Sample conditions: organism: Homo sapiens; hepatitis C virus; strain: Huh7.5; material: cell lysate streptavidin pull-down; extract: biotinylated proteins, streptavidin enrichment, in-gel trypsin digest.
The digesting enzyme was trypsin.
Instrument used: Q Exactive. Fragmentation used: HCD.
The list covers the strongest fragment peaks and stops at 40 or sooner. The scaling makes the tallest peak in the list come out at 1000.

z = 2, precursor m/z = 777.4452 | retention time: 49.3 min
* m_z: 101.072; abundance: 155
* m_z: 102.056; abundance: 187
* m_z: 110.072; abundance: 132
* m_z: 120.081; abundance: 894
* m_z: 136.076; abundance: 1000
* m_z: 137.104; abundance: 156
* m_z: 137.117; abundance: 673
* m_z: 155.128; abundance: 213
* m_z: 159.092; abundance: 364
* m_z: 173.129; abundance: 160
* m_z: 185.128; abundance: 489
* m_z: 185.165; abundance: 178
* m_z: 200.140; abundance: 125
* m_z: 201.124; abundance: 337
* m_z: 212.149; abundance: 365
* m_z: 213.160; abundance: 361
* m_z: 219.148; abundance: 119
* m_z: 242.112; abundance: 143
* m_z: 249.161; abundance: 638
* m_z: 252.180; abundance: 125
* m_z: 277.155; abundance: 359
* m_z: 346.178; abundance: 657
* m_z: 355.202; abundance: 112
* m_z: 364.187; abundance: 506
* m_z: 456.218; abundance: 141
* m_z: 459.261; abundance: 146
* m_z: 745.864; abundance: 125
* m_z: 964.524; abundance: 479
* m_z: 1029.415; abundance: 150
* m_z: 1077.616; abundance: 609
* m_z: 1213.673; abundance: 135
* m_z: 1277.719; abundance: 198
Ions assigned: 155.128 (y1 +K[+8.0142]), 212.149 (y2 +G), 456.218 (y4 +DE), 964.524 (y9), 1077.616 (y10 +L), 1277.719 (y12 +SI), 277.155 (b2 +LY), 364.187 (b3 +S), 1213.673 (b11), 137.117 (y1-H2O), 346.178 (b3-H2O), 459.261 (b4-H2O), 249.161 (a2), 173.129 (SI-CO internal), 201.124 (SI internal), 102.056 (imm(E)), 136.076 (imm(Y))
Top hit: LYSILGTTLK[+8.0142]DEGK[+8.0142]
Match probability: 0.99
Chemical formula: C57[13C]12H116N12[15N]4O23 | Calculated mass: 1552.8683 Da | Error: +4.8 ppm | Backbone bonds with an ion: 8 of 13 | Neutral mass: 1552.876 Da | Order not shown by the fragments: L1-Y2, G6-K10